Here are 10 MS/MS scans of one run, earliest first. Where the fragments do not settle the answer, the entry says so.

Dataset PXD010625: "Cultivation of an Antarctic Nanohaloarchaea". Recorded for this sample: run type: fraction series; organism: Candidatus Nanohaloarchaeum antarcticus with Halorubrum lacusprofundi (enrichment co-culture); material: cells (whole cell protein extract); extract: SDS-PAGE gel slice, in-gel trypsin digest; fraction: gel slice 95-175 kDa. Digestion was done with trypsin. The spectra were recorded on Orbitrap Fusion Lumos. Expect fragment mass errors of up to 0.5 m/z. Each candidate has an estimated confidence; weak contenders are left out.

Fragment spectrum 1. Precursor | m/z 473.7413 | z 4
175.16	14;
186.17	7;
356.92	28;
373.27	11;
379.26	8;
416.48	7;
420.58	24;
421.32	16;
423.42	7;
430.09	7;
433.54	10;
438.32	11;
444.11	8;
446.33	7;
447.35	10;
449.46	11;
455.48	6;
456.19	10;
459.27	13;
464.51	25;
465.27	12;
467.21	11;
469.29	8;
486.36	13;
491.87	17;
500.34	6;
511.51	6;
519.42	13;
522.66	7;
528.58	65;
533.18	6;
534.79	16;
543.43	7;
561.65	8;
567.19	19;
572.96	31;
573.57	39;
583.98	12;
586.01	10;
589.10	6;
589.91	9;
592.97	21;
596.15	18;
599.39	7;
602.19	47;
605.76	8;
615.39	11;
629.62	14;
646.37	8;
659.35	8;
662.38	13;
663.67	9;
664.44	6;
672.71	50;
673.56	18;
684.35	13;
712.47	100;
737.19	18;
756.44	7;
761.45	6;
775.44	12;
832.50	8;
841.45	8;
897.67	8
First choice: SSDEKSSDGTGKPEIVVR at M+1
ID confidence: very high
Identified fragments:
175.16: y1 or b2
356.92: y6++
373.27: y3
438.32: b9-H2O++
447.35: b9++
486.36: y4
528.58: y10++
572.96: y16+++ or b17+++
586.01: y11++
602.19: y17+++
615.39: y5
629.62: y12++
672.71: y13++
712.47: y6
737.19: y14++
897.67: y8

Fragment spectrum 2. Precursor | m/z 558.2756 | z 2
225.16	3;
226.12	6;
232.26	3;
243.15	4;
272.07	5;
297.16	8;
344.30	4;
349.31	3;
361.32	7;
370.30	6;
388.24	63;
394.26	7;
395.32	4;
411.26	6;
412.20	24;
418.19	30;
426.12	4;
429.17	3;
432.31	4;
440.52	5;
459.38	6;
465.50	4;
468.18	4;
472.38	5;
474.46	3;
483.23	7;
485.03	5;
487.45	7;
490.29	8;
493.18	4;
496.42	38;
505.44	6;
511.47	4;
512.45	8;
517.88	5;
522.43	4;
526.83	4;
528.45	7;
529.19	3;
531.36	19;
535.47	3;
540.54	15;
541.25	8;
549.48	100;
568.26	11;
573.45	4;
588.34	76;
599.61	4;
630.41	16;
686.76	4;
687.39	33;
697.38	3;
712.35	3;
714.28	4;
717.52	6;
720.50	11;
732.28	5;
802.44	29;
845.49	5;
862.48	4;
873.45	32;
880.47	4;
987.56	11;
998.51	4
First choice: QNADVGIGE[+57.0215]R
ID confidence: moderate
Identified fragments:
225.16: b2-H2O
226.12: b2-NH3
243.15: b2
297.16: b3-NH3
361.32: y2
411.26: b4-H2O
412.20: b4-NH3
418.19: y3
429.17: b4
531.36: y4
549.48: precursor-H2O++
568.26: b6-NH3
588.34: y5
687.39: y6
802.44: y7
873.45: y8
987.56: y9

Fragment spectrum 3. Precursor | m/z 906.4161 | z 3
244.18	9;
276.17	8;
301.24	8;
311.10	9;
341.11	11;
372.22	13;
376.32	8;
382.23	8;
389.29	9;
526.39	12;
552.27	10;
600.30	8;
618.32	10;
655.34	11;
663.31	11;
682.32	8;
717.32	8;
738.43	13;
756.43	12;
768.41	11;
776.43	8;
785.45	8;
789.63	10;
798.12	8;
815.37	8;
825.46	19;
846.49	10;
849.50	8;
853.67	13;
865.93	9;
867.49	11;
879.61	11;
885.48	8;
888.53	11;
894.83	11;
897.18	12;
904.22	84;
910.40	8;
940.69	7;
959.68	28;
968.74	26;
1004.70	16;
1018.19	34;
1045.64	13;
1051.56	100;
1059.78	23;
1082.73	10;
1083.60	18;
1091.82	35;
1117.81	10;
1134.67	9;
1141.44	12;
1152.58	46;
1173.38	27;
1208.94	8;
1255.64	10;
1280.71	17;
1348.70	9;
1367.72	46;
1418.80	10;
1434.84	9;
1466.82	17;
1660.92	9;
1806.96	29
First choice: GAGDAYM[+15.9949]VEPDQVSKTPESGEYIEK at M+1
ID confidence: very high
Identified fragments:
276.17: y2
301.24: b4
372.22: b5
389.29: y3
526.39: y9++ or y14-H2O+++
552.27: y4
663.31: y5-H2O
682.32: b7
738.43: y6
798.12: y14++
825.46: y7
846.49: y15-H2O++
904.22: y16++
910.40: b9
959.68: y17-H2O++
968.74: y17++
1018.19: y18++
1051.56: y9
1082.73: y19-H2O++ or b21++
1091.82: y19++
1134.67: y10-H2O
1152.58: y10
1173.38: y20++
1208.94: y21++
1280.71: y11
1367.72: y12
1466.82: y13
1806.96: y16

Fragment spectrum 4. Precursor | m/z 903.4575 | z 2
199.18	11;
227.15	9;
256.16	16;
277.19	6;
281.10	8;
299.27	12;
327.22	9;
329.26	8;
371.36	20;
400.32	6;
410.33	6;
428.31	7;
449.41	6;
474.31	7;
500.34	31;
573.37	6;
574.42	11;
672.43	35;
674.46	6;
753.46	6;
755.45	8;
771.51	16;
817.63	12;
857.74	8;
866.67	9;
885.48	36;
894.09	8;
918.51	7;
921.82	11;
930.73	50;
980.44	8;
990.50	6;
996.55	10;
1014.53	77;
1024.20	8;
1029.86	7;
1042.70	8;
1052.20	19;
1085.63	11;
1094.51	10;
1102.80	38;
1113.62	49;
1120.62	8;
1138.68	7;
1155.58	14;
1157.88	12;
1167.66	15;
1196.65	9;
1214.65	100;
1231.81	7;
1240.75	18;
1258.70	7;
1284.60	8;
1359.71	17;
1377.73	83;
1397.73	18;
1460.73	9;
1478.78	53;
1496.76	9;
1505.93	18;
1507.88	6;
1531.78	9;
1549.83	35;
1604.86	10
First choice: GVVATYTVENVGDEPVR at M+1
ID confidence: very high
Identified fragments:
256.16: b3
299.27: a4
327.22: b4
371.36: y3
400.32: a5
410.33: b5-H2O
428.31: b5
500.34: y4
573.37: b6-H2O
672.43: y6
674.46: b7-H2O
753.46: y7-H2O
771.51: y7
885.48: y8
894.09: precursor-H2O++
996.55: y9-H2O
1014.53: y9
1113.62: y10
1196.65: y11-H2O
1214.65: y11
1359.71: y12-H2O
1377.73: y12
1460.73: y13-H2O
1478.78: y13
1531.78: b15
1549.83: y14

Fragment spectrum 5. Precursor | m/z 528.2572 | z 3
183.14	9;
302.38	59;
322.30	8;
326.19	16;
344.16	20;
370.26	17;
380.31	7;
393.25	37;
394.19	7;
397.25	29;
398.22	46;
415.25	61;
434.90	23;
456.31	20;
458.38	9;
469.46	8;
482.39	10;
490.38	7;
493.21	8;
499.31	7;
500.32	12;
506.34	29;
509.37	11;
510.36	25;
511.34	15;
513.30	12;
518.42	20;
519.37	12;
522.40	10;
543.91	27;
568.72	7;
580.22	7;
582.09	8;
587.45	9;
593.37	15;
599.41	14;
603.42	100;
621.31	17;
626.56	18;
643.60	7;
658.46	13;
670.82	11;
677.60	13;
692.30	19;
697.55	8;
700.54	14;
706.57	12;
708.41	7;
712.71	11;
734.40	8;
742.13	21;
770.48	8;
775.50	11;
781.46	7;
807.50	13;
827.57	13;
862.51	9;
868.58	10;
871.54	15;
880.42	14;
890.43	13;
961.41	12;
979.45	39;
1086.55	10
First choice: VKDDYADGDPLAFR at M+1
ID confidence: very high
Identified fragments:
302.38: y5++
322.30: y2
326.19: b3-NH3
393.25: y3
394.19: y3 isotope
458.38: b4
490.38: b9++
506.34: y4
603.42: y5
621.31: b5
692.30: b6
742.13: y13++
775.50: y7
807.50: b7
890.43: y8
961.41: y9 or b9-H2O
979.45: b9

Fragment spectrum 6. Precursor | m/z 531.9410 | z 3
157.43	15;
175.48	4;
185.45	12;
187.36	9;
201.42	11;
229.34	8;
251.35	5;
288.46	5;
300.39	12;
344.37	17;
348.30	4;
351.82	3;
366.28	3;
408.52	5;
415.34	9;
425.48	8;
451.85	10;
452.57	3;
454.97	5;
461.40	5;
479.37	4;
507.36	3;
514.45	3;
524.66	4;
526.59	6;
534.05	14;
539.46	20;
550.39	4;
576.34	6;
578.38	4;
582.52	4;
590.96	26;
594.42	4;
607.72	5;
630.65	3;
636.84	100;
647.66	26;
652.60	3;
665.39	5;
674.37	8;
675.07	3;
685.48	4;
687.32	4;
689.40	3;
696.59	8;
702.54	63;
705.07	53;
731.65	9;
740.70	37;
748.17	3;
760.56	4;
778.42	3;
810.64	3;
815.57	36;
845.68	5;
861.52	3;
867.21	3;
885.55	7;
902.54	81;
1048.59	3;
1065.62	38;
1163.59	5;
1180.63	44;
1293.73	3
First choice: LADLDYSIYNHLR at M+1
ID confidence: very high
Identified fragments:
157.43: a2 or y1-H2O
185.45: b2
288.46: y2
300.39: b3
351.82: y5++
425.48: y3
451.85: y7++
539.46: y4
590.96: y9++
647.66: y10++
685.48: y5-NH3
702.54: y5
705.07: y11++
731.65: y12-H2O++
740.70: y12++
760.56: b7-H2O
778.42: b7
815.57: y6
902.54: y7
1065.62: y8
1180.63: y9
1293.73: y10

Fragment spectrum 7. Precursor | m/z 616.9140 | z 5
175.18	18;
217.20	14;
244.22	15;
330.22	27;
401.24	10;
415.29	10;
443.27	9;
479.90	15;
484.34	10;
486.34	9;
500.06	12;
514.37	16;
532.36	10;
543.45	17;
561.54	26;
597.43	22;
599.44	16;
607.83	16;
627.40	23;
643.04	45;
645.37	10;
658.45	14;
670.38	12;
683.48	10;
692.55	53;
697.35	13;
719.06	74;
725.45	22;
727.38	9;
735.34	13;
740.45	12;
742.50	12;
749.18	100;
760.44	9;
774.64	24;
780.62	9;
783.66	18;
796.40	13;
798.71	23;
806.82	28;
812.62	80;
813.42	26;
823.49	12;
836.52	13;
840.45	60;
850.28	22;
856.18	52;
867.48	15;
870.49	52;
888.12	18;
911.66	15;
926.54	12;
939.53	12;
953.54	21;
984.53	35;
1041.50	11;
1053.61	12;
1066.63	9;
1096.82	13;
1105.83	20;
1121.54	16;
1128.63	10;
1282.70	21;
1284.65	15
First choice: AMSELLPKEELQDVLVYHNPDDGNKPK at M+1
ID confidence: very high
Identified fragments:
175.18: a2
244.22: y2
401.24: b4-H2O
486.34: y4
514.37: b5-H2O
532.36: b5
543.45: y5
561.54: y10++
627.40: b6-H2O
643.04: y11++
645.37: b6
658.45: y6
692.55: y12++
742.50: b7
749.18: y13++
783.66: b14-H2O++
798.71: y14++
812.62: y21+++
850.28: y22+++
856.18: y15++
870.49: y8 or b8
888.12: y23+++
984.53: y9
1041.50: y18++
1096.82: b19-H2O++ or y19-H2O++
1105.83: y19++ or b19++
1121.54: y10
1128.63: b10
1284.65: y11

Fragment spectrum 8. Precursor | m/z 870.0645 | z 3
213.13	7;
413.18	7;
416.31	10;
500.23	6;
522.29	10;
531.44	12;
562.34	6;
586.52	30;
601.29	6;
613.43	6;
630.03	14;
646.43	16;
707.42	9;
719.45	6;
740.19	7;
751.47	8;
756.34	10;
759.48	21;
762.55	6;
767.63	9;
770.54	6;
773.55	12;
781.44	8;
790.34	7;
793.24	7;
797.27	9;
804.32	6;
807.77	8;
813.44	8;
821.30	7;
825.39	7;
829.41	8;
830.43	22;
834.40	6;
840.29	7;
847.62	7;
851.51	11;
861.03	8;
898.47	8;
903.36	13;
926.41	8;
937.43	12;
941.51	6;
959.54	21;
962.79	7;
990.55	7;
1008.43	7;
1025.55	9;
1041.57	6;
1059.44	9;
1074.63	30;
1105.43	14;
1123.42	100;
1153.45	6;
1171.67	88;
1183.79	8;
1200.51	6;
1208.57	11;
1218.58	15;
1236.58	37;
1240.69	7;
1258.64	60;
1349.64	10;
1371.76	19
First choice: YGPGM[+15.9949]GQDDADIISPDEAIDDGLVK at M+1
ID confidence: high
Lower-ranked matches: YGP[+15.9949]GMGQDDADIISPDEAIDDGLVK at M+1 - very low
Identified fragments (best match):
416.31: y4
522.29: b5
531.44: y5
586.52: y11++
630.03: y12++
646.43: y6
707.42: b7
759.48: y7
767.63: b15++
804.32: b8-H2O
813.44: y8-NH3
830.43: y8
937.43: b9
941.51: y9-H2O
959.54: y9
1008.43: b10
1074.63: y10
1105.43: b11-H2O
1123.42: b11
1171.67: y11
1218.58: b12-H2O
1236.58: b12
1240.69: y12-H2O
1258.64: y12
1349.64: b13
1371.76: y13

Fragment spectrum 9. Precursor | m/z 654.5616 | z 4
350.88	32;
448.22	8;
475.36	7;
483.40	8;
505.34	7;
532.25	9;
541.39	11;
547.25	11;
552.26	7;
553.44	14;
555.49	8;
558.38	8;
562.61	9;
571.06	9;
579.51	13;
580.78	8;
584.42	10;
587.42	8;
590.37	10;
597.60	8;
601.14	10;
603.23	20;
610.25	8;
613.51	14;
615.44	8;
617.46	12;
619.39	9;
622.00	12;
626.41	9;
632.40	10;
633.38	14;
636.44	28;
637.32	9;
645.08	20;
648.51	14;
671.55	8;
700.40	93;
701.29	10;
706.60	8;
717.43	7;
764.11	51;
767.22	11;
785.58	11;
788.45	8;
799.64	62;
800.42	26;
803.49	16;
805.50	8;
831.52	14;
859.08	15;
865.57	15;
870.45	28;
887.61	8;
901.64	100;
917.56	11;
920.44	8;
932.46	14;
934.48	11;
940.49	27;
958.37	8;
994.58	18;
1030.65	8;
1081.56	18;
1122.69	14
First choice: M[+15.9949]RGDDVLHPMGWDAFGLPAENAAK at M+1
ID confidence: high
Identified fragments:
350.88: y7++
448.22: a4
532.25: y5
603.23: y6
613.51: b11++
700.40: y7
701.29: y7 isotope
706.60: b12++
764.11: b13++
799.64: b14++
803.49: b7
870.45: y9
901.64: b16++
940.49: b8

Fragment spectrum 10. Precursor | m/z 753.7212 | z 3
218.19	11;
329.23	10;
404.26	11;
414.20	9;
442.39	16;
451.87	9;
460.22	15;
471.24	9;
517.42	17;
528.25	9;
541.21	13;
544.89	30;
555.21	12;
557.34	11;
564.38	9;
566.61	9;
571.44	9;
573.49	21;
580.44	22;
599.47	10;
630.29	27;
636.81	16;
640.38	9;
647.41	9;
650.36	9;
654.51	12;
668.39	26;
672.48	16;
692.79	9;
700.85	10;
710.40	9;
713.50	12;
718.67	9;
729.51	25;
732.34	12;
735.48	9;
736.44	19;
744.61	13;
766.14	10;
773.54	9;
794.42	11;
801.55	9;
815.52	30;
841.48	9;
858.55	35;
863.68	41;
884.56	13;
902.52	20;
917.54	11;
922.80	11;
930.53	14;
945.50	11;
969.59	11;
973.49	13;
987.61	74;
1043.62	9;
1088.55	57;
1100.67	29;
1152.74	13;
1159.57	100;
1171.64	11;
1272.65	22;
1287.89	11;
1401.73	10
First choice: DGRLPEFSADAIEE[+57.0215]VILEAK
ID confidence: very low
Lower-ranked matches: DGRLPEFSADAIEEVILE[+57.0215]AK - very low
Identified fragments (best match):
218.19: y2
329.23: b3
442.39: b4 or y4-H2O
451.87: b8++
460.22: y4
544.89: b10++
571.44: b11-H2O++
573.49: y5
580.44: b11++
636.81: b12++
640.38: a6
650.36: b6-H2O
654.51: y6-H2O
668.39: b6
672.48: y6
794.42: b14++
815.52: b7
841.48: y7-NH3
858.55: y7
884.56: b8-H2O
902.52: b8
945.50: a9
969.59: y8-H2O
973.49: b9
987.61: y8
1088.55: b10
1100.67: y9
1159.57: b11
1171.64: y10
1272.65: b12
1401.73: b13